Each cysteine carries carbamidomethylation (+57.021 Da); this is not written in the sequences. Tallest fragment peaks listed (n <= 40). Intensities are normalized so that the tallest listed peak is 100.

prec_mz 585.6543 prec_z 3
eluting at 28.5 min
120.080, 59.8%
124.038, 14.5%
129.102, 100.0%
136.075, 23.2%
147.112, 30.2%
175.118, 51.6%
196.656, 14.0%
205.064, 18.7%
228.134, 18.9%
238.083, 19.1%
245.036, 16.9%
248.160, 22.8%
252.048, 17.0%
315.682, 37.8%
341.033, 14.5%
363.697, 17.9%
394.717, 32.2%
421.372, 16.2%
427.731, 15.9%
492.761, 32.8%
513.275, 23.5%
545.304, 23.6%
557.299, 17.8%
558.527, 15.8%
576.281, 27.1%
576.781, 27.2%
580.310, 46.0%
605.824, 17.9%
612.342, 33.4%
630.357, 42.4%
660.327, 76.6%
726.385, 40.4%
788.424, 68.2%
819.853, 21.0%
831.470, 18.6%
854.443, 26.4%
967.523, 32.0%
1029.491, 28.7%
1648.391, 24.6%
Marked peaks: {"y1+ +R": 175.12, "y4+ +QLE": 545.30, "y5+ +D": 660.33, "y6+ +K": 788.42, "y6++": 394.72, "b4+": 513.28, "b5+ +V": 612.34, "b6+ +N": 726.39, "b6++": 363.70, "b7+ +Q": 854.44, "b7++": 427.73, "b8+ +L": 967.52, "b10++ +KD": 605.82}
Sequence: LRNEVNQLKDQLER (secure)
Molecular formula: C73H127N25O25
Calculated mass: 1753.9435 Da
Mass error: -1.4 ppm
Backbone bonds with an ion: 8 of 13
From protein: RING-type domain-containing protein (C09E7.7, Q9N5Y7)
Protein positions: 773-786
Species: Caenorhabditis elegans

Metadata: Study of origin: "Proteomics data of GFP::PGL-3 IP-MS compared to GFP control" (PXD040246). Source species: Caenorhabditis elegans. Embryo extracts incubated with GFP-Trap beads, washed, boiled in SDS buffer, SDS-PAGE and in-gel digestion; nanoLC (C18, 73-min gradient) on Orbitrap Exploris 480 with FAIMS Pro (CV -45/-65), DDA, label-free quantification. Experimental condition: material: embryos; treatment: heat stress (26 °C); extract: GFP-Trap immunoprecipitation. The peptides come from proteins digested with trypsin. Tandem mass spectra were obtained on Orbitrap Exploris 480 by means of HCD fragmentation.